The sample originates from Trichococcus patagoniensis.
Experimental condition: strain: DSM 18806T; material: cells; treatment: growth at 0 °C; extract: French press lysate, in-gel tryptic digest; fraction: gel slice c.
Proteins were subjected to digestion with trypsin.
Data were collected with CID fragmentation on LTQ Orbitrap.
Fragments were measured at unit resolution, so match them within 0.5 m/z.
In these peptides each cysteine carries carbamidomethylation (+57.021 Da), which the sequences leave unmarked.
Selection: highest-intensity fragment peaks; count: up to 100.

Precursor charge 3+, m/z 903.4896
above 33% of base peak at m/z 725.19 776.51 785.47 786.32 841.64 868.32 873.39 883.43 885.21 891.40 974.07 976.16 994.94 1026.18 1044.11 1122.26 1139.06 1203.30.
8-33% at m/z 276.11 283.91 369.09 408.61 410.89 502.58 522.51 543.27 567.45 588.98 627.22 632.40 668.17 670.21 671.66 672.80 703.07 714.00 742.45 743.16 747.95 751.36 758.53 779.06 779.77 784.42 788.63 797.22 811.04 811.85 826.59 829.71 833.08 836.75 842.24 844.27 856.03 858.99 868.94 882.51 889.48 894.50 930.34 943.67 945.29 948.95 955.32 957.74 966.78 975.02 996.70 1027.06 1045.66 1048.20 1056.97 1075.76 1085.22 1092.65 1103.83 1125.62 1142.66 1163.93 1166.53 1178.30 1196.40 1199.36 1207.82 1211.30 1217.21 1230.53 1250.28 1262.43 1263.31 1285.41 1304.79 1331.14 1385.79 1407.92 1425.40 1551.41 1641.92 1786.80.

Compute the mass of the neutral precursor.
The value is 2707.447 Da, the product of (m/z − 1.00728) and 3.

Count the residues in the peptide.
It has 28 residues.

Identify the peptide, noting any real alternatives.
LATEDNVVAILGPATTGAANAQSPAVTR (0.99)

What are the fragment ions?
276.11  y2
543.27  y5
758.53  y7
943.67  y9
1142.66  y12
672.80  y14++
785.47  y17++
743.16  b7
784.42  b16++
883.43  b19++
976.16  b21++
1217.21  b26++
1125.62  y12-NH3
627.22  b6-NH3
842.24  y18++ or b8

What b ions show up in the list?
b7, b16, b19, b21 and b26.